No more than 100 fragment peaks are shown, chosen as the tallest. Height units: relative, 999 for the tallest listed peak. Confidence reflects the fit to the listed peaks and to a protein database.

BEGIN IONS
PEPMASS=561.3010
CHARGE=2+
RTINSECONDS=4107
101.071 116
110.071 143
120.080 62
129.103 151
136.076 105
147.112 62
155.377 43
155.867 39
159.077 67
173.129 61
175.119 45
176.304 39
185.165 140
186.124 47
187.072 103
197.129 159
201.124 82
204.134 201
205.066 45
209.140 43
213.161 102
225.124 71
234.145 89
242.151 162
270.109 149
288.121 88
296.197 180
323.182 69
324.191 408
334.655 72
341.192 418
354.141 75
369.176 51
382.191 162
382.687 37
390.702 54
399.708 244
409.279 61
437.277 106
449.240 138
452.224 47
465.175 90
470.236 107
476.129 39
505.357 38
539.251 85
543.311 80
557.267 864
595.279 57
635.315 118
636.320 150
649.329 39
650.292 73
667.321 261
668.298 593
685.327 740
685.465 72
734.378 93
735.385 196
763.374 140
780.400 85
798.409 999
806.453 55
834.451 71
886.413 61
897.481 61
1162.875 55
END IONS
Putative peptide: (-17.03)-QLVLQSEHGK [firm, 99%]
Formula: C49H80N14O16; Theoretical neutral mass: 1120.5877 Da; Matched intensity: 72%; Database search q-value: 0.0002; Protein: Aspartate--tRNA ligase, mitochondrial (MSD1, P15179); Protein's organism: Saccharomyces cerevisiae; Observed mass: 1120.587 Da; Order not shown by the fragments: Q1-L2
Peak identities: 147.112 -> y1; 204.134 -> y2; 341.192 -> y3; 470.236 -> y4; 557.267 -> y5; 685.327 -> y6; 798.409 -> y7; 399.708 -> y7++; 897.481 -> y8; 449.240 -> y8++; 225.124 -> b2; 324.191 -> b3; 437.277 -> b4; 129.103 -> y1-H2O; 186.124 -> y2-H2O; 323.182 -> y3-H2O; 452.224 -> y4-H2O; 539.251 -> y5-H2O; 667.321 -> y6-H2O; 668.298 -> y6-NH3; 334.655 -> y6-NH3++; 780.400 -> y7-H2O; 390.702 -> y7-H2O++; 197.129 -> a2; 296.197 -> a3; 409.279 -> a4; 185.165 -> internal LV-CO; 213.161 -> internal LV; 242.151 -> internal LQ; 354.141 -> internal SEH; 101.071 -> Q immonium; 110.071 -> H immonium

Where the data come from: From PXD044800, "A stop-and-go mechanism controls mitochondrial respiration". In terms of species, the sample is from Saccharomyces cerevisiae. Mitochondria solubilised in digitonin for blue-native PAGE slices, or in Laemmli buffer for SDS-PAGE sections; in-gel tryptic digestion; nano-LC C18 reversed phase; Orbitrap Exploris 480, positive mode, data-dependent HCD MS/MS, label-free. Recorded for this sample: material: mitochondria. Proteins were proteolysed with trypsin. Data were collected on Orbitrap Exploris 480.